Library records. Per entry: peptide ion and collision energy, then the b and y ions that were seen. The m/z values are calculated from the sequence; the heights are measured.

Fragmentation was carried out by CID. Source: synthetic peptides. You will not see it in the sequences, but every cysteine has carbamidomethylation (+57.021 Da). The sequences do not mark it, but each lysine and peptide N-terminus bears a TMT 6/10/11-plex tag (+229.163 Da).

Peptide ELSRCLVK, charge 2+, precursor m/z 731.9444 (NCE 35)
358.219	10 = b4++
359.213	120 = b1
376.276	509 = y1
438.234	30 = b5++
452.784	30 = y5++
472.297	60 = b2
475.344	160 = y2
494.776	30 = b6++
496.300	30 = y6++
544.310	120 = b7++
552.842	999 = y7++
559.329	80 = b3
588.428	110 = y3
715.430	310 = b4
748.459	150 = y4
875.461	20 = b5
904.560	20 = y5
988.545	60 = b6
991.592	80 = y6
1087.613	320 = b7
1104.676	130 = y7

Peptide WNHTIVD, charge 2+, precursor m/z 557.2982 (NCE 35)
233.113	30 = y2
346.197	10 = y3
384.703	330 = b4++
441.245	689 = b5++
447.245	20 = y4
490.779	999 = b6++
530.292	10 = b2
667.351	50 = b3
768.399	60 = b4
881.483	50 = b5

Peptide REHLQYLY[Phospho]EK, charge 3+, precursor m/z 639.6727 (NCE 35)
188.642	10 = y1++
258.161	30 = b2++
326.690	230 = b3++
374.678	80 = y3++
376.276	599 = y1
383.232	210 = b4++
386.271	140 = b1
431.220	80 = y4++
447.261	999 = b5++
505.318	380 = y2
512.751	110 = y5++
515.314	470 = b2
528.793	569 = b6++
576.781	260 = y6++
585.335	829 = b7++
633.323	310 = y7++
652.373	100 = b3
701.852	190 = y8++
706.850	270 = b8++
748.348	460 = y3
765.457	130 = b4
766.373	60 = y9++
771.371	300 = b9++
861.432	410 = y4
893.515	130 = b5
1024.495	340 = y5
1056.579	40 = b6
1169.663	10 = b7
1265.638	30 = y7

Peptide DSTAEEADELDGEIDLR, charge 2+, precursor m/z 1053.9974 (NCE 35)
345.197	110 = b1
403.230	20 = y3
432.229	30 = b2
516.314	70 = y4
533.277	80 = b3
604.314	90 = b4
645.357	20 = y5
702.378	859 = y6
733.357	240 = b5
817.405	80 = y7
862.399	290 = b6
930.489	130 = y8
933.436	170 = b7
1048.463	50 = b8
1059.532	90 = y9
1174.559	100 = y10
1177.506	150 = b9
1245.596	170 = y11
1290.590	120 = b10
1374.638	130 = y12
1405.617	999 = b11
1462.638	30 = b12
1503.681	70 = y13
1574.718	70 = y14
1591.681	130 = b13
1675.766	30 = y15
1704.765	50 = b14
1762.798	120 = y16
1819.792	699 = b15
1932.876	30 = b16

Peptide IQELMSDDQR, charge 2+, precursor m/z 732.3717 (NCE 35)
303.178	669 = y2
343.254	60 = b1
418.204	100 = y3
471.313	40 = b2
561.248	30 = y9++
600.355	110 = b3
620.263	30 = y5
713.440	90 = b4
751.304	30 = y6
844.480	110 = b5
864.388	80 = y7
931.512	40 = b6
993.431	30 = y8
1046.539	270 = b7
1121.489	90 = y9
1161.566	999 = b8
1289.625	40 = b9

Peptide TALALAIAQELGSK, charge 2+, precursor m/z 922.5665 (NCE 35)
331.218	70 = b1
376.276	110 = y1
402.255	230 = b2
463.308	110 = y2
515.339	420 = b3
520.329	460 = y3
586.376	599 = b4
633.413	410 = y4
699.460	699 = b5
762.456	270 = y5
770.497	999 = b6
883.581	749 = b7
890.514	420 = y6
954.619	390 = b8
961.552	969 = y7
1074.636	659 = y8
1082.677	150 = b9
1145.673	679 = y9
1211.720	320 = b10
1258.757	430 = y10
1324.804	280 = b11
1329.794	370 = y11
1381.825	140 = b12
1442.878	130 = y12
1468.857	140 = b13
1513.915	110 = y13

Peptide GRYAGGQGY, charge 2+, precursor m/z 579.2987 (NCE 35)
182.081	100 = y1
239.103	200 = y2
287.192	30 = b1
339.200	100 = b4++
367.161	150 = y3
396.222	290 = b6++
424.183	80 = y4
436.206	20 = y8++
443.293	170 = b2
460.251	999 = b7++
481.204	130 = y5
488.762	969 = b8++
552.241	70 = y6
606.356	60 = b3
677.393	100 = b4
715.305	50 = y7
734.415	110 = b5
791.436	140 = b6
871.406	40 = y8
919.495	170 = b7
976.516	80 = b8

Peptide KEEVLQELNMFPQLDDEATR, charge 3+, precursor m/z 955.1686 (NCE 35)
347.204	10 = y3
358.739	20 = b2++
423.260	60 = b3++
472.794	60 = b4++
476.246	50 = y4
522.751	70 = y9++
529.337	70 = b5++
587.428	10 = b1
591.273	80 = y5
593.366	130 = b6++
596.286	30 = y10++
657.887	460 = b7++
706.300	70 = y6
714.429	240 = b8++
716.471	20 = b2
771.451	659 = b9++
819.384	80 = y7
836.971	909 = b10++
845.513	40 = b3
903.920	10 = y15++
910.505	749 = b11++
944.582	20 = b4
1023.061	40 = b13++
1044.496	999 = y9
1057.666	70 = b5
1079.603	40 = b14++
1137.116	70 = b15++
1185.724	50 = b6
1191.564	300 = y10
1194.630	30 = b16++
1259.151	30 = b17++
1294.670	20 = b18++
1314.767	40 = b7
1322.604	100 = y11
1345.193	10 = b19++
1427.851	40 = b8
1436.647	120 = y12
1541.894	20 = b9
1549.732	40 = y13
1672.934	20 = b10
1678.774	20 = y14
1820.003	30 = b11

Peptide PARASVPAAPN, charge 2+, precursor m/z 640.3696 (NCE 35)
230.114	420 = y2
301.151	60 = y3
398.260	20 = b2
406.253	40 = b6++
454.779	50 = b7++
469.241	260 = y5
477.262	10 = y10++
490.298	240 = b8++
525.817	999 = b9++
554.361	60 = b3
568.309	50 = y6
574.343	320 = b10++
625.398	60 = b4
712.430	30 = b5
811.499	589 = b6
882.479	30 = y9
953.516	20 = y10
979.589	120 = b8
1050.626	939 = b9

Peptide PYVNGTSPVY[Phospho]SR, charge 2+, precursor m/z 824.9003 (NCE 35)
262.151	40 = y2
327.223	10 = b1
394.671	20 = y6++
445.194	40 = y7++
473.705	150 = y8++
490.286	579 = b2
505.181	220 = y3
530.727	90 = y9++
580.261	30 = y10++
589.355	539 = b3
604.249	40 = y4
661.792	70 = y11++
701.302	939 = y5
703.398	450 = b4
760.419	999 = b5
788.334	679 = y6
861.467	430 = b6
889.382	210 = y7
946.403	350 = y8
948.499	669 = b7
1045.552	60 = b8
1060.446	490 = y9
1144.620	330 = b9
1159.514	300 = y10
1322.578	90 = y11
1387.650	100 = b10
1474.682	230 = b11

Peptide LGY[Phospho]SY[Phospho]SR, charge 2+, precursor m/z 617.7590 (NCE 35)
175.119	90 = y1
262.151	190 = y2
343.254	679 = b1
400.276	230 = b2
418.125	150 = y5++
446.636	40 = y6++
505.181	160 = y3
592.213	410 = y4
643.305	300 = b3
730.337	170 = b4
835.242	210 = y5
892.264	999 = y6
973.367	270 = b5
1060.399	350 = b6

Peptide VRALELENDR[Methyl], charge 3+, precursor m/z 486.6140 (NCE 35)
189.135	270 = y1
243.174	80 = b2++
278.692	20 = b3++
304.162	10 = y2
329.239	20 = b1
330.669	10 = y5++
335.234	30 = b4++
399.755	270 = b5++
418.204	110 = y3
456.297	50 = b6++
520.819	210 = b7++
547.247	140 = y4
577.840	140 = b8++
635.354	999 = b9++
660.331	180 = y5
789.374	40 = y6
798.503	20 = b5
902.458	10 = y7
973.495	20 = y8
1040.630	10 = b7

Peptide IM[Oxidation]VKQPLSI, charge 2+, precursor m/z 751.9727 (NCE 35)
343.254	170 = b1
429.271	90 = y4
473.812	70 = b4++
490.290	60 = b2
507.331	20 = y7++
537.841	480 = b5++
557.329	40 = y5
586.367	70 = b6++
589.358	40 = b3
642.909	999 = b7++
686.425	669 = b8++
914.587	150 = y6
946.616	70 = b4
1013.656	90 = y7
1074.675	190 = b5
1160.691	170 = y8
1284.811	60 = b7

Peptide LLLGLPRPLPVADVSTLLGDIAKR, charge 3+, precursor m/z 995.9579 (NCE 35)
343.254	200 = b1
358.753	490 = y4++
416.266	40 = y5++
444.777	20 = y6++
456.338	280 = b2
496.845	40 = b7++
501.319	70 = y7++
532.377	40 = y2
545.371	10 = b8++
557.861	40 = y8++
569.422	260 = b3
601.913	100 = b9++
603.414	120 = y3
608.385	40 = y9++
626.444	290 = b4
650.439	20 = b10++
651.901	150 = y10++
699.974	160 = b11++
701.435	539 = y11++
716.498	799 = y4
735.492	100 = b12++
739.528	390 = b5
758.948	90 = y12++
793.006	999 = b13++
794.467	70 = y13++
831.525	130 = y5
836.581	30 = b6
842.540	360 = b14++
844.001	110 = y14++
886.056	430 = b15++
888.546	649 = y6
892.528	200 = y15++
936.580	539 = b16++
949.070	90 = y16++
997.596	30 = y17++
1001.630	250 = y7
1049.664	609 = b18++
1075.647	70 = y18++
1078.174	160 = b19++
1089.735	140 = b8
1114.715	190 = y8
1124.173	330 = y19++
1135.688	839 = b20++
1180.715	90 = y20++
1192.230	100 = b21++
1202.819	150 = b9
1209.226	440 = y21++
1215.762	110 = y9
1227.749	160 = b22++
1265.768	380 = y22++
1299.871	30 = b10
1302.794	240 = y10
1322.310	569 = y23++
1398.940	50 = b11
1401.863	509 = y11
1406.377	529 = b23++
1469.977	40 = b12
1516.890	90 = y12
1585.004	579 = b13
1587.927	50 = y13
1684.072	40 = b14
1686.995	20 = y14
1771.104	30 = b15
1784.048	40 = y15
1985.236	20 = b17
1994.185	50 = y17